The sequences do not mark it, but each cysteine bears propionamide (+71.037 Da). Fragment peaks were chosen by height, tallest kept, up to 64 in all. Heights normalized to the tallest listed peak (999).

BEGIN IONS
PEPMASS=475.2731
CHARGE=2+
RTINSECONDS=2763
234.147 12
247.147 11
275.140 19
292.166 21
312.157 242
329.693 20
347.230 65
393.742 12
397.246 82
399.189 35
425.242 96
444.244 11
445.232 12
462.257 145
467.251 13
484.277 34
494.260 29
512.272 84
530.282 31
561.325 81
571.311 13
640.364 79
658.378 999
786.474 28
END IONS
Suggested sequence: YKPVDLSK [99%]
Mods: none
Formula: C44H72N10O13
Error: +3.8 ppm
Explained intensity: 89%
Backbone bonds with an ion: 6 of 7
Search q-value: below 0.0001
Protein: Microtubule-associated protein tau (MAPT, P10636)
Protein positions: 627-634
Taxon: Homo sapiens
Measured neutral mass: 948.532 Da
Termini: one end was not made by the enzyme
Residues whose order the peaks leave open: S7-K8
Fragment assignments: 234.147 y2, 275.140 b2-NH3, 292.166 b2, 312.157 internal PVD, 329.693 y6++, 347.230 y3, 393.742 y7++, 425.242 internal PVDL, 444.244 y4-H2O, 445.232 y4-NH3, 462.257 y4, 512.272 internal PVDLS, 561.325 y5, 640.364 y6-H2O, 658.378 y6, 786.474 y7

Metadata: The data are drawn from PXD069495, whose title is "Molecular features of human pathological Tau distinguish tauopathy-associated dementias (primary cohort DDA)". Sample species: Homo sapiens. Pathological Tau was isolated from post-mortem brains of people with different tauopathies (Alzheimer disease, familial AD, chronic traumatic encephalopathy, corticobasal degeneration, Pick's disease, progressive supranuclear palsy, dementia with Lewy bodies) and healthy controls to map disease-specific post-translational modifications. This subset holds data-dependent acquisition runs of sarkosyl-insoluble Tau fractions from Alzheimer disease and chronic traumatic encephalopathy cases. Sample conditions: material: cerebral cortex; clinical group: chronic traumatic encephalopathy; extract: sarkosyl-insoluble fraction. Digested with trypsin. What were the spectra measured on? timsTOF Pro.